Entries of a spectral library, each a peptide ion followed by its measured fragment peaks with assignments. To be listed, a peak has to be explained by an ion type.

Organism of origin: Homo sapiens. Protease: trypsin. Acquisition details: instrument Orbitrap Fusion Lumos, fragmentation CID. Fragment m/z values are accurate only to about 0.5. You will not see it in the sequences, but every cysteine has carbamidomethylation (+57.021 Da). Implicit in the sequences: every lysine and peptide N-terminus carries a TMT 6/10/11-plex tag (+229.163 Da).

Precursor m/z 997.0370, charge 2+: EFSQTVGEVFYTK
359.13 22 b1
376.20 23 y1
477.26 35 y2
506.23 26 b2
593.45 21 b3
640.43 51 y3
641.51 20 y3 M+1
693.27 15 a4
721.47 36 b4
722.44 15 b4 M+1
787.53 66 y4
788.53 38 y4 M+1
822.35 43 b5
886.42 42 y5
903.38 19 b6-H2O
921.38 54 b6
961.43 15 b7-NH3
978.33 20 b7
1072.60 100 y7
1107.42 29 b8
1171.62 28 y8
1206.66 39 b9
1272.81 17 y9
1353.71 18 b10
P(correct): 99%

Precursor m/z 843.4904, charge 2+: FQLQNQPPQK
376.17 13 y1
477.25 5 a2
504.32 5 y2
505.21 22 b2
506.29 8 b2 M+1
590.30 5 a3
601.43 20 y3
602.39 8 y3 M+1
618.33 13 b3
698.41 100 y4
746.60 26 b4
808.42 5 y5-H2O
809.43 13 y5-NH3
810.38 5 y5-NH3 M+1
835.33 59 p-NH3++
860.44 10 b5
940.52 10 y6
960.43 7 a6
988.56 49 b6
1182.84 18 b8
1310.75 10 b9
P(correct): 99%

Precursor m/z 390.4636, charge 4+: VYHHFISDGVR
175.05 7 y1
267.25 10 y5++
274.19 5 y2
331.23 31 y3
342.93 31 b6+++
371.88 50 b7+++
383.71 12 b4++
410.31 37 b8+++
446.25 29 y4
447.25 5 y4 M+1
457.29 100 b5++
513.86 51 b6++
515.32 40 y5-H2O
533.19 51 y5
557.39 8 b7++
614.91 8 b8++
P(correct): 99%

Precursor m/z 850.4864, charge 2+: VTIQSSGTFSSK
301.25 19 a1
329.29 36 b1
376.25 16 y1
412.21 9 b2-H2O
430.23 48 b2
463.29 20 y2
515.31 14 a3 or y8++
525.33 14 b3-H2O
543.42 45 b3
550.30 43 y3
643.47 13 a4
671.39 70 b4
672.30 7 b4 M+1
697.39 36 y4
698.30 7 y4 M+1
740.30 8 b5-H2O
758.42 29 b5
759.37 7 b5 M+1
798.49 15 y5
827.46 24 b6-H2O
841.65 78 p-H2O++
902.49 12 b7
942.72 61 y7
975.56 6 a8
1003.73 29 b8
1029.72 100 y8
1122.82 6 a9
1132.64 7 b9-H2O
1139.61 13 y9-H2O
1140.53 27 y9-NH3
1141.51 6 y9-NH3 M+1
1150.76 19 b9
1157.84 92 y9
1237.70 13 b10
1270.69 33 y10
1271.64 8 y10 M+1
1306.68 7 b11-H2O
1324.69 15 b11
1371.77 94 y11
1372.77 27 y11 M+1
P(correct): 99%

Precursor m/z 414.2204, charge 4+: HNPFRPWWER
175.04 3 y1
241.23 21 b2++
304.12 2 y2
367.21 31 b1
391.96 60 y8+++
465.33 4 y6++
481.26 11 b2
482.26 1 b2 M+1
490.23 6 y3
491.22 1 y3 M+1
538.91 18 y7++
587.48 100 y8++
644.42 4 y9++
P(correct): 99%

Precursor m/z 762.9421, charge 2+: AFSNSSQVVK
273.26 6 a1
301.25 15 b1
376.22 41 y1
377.24 12 y1 M+1
420.27 5 a2
448.38 14 b2
475.31 27 y2
535.31 10 b3
574.33 14 y3
649.25 14 b4
702.43 6 y4
736.53 12 b5
737.51 6 b5 M+1
754.71 100 p-NH3++
789.32 8 y5
823.42 5 b6
876.46 8 y6
951.50 12 b7
990.51 6 y7
1050.46 11 b8
1077.51 7 y8
1149.66 10 b9
P(correct): 99%